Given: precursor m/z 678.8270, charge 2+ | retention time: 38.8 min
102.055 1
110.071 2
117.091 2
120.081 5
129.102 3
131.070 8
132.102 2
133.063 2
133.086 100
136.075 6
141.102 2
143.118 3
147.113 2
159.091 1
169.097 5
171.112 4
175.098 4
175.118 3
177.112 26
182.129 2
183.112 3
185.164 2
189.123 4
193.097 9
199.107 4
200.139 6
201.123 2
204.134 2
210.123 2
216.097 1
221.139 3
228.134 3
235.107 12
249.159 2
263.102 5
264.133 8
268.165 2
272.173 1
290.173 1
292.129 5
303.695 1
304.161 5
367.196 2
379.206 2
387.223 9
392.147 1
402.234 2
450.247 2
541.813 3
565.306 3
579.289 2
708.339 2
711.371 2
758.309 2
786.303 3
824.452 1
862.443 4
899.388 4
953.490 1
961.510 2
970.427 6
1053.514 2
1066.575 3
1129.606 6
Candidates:
1) DFEEAGHLAPTGL (0.95)
PTMs: none
Chemical formula: C60H89N15O21
Precursor mass error: +2.7 ppm
Backbone bonds with an ion: 8 of 12
Organism: Arabidopsis thaliana
Measured neutral mass: 1355.639 Da
Residues whose order the peaks leave open: D1-F2, E4-H7
Peaks accounted for: a2 235.107, y4 387.223, b9 970.427, b2 263.102, immonium F 120.081, y2 189.123, b8 899.388, y2-H2O 171.112, b7 786.303, immonium H 110.071, y1 132.102, a7 758.309, b3 392.147, y3 290.173, immonium E 102.055

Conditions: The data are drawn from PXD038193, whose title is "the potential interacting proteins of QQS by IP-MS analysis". organism=Arabidopsis thaliana. Recorded for this sample: material: anthers; time: flower stage 12-15; genotype: QQS overexpression (35S:QQS-Flag); extract: anti-FLAG immunoprecipitation. The peptides result from digestion with trypsin. Spectra were acquired by HCD fragmentation; the instrument was LTQ.